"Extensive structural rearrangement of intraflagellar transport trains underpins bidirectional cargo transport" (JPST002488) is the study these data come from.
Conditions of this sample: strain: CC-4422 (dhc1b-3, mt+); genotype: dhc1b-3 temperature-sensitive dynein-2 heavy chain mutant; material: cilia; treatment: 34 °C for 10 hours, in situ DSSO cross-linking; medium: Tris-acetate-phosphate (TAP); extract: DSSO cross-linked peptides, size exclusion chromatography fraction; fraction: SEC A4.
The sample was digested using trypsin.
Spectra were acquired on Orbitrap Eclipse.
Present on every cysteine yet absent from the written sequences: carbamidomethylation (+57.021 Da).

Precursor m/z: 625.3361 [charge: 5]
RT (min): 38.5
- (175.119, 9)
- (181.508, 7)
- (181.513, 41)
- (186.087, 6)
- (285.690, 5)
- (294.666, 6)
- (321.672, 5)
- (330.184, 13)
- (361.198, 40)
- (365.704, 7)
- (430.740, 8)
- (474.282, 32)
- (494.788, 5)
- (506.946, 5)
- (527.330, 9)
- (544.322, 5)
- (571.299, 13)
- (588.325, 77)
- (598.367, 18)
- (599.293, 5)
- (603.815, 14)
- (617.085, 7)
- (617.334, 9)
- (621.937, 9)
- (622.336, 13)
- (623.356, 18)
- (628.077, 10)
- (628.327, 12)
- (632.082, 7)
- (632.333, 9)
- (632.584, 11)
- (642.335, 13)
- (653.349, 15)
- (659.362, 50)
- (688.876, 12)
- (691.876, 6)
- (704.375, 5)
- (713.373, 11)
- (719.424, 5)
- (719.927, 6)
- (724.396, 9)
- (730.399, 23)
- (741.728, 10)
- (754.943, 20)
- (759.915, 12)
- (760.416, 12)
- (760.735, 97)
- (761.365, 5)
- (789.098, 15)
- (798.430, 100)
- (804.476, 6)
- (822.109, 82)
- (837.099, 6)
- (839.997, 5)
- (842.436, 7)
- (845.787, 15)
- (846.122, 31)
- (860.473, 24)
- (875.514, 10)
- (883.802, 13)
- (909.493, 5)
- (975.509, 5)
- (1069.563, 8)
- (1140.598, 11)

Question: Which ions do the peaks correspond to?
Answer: 175.119 y1 +R, 361.198 y2 +W, 474.282 y3 +L, 588.325 y4 +N, 294.666 y4^2+, 659.362 y5 +A, 330.184 y5^2+, 730.399 y6 +A, 365.704 y6^2+, 909.493 y16^2+, 842.436 y23^3+, 527.330 b5, 598.367 b6 +A, 1069.563 b11, 603.815 b12^2+ +H, 653.349 b13^2+ +V, 760.416 b15^2+ +TI, 741.728 b21^3+, 1140.598 b22^2+ +G, 760.735 b22^3+, 798.430 b23^3+ +L, 822.109 b24^3+ +A, 845.787 b25^3+ +A, 883.802 b26^3+ +N, 571.299 y4-NH3, 642.335 y5-NH3, 321.672 y5-NH3^2+, 713.373 y6-NH3, 621.937 prec-NH3^5+, 186.087 internal AN, 846.122 b25^3+ iso1

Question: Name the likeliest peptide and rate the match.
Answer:
1. TRGVLAPDSTAHVTITFRPMAGLAANLWR - probable, 90%

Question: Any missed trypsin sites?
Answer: Cleavage was missed after R2, for a total of 1.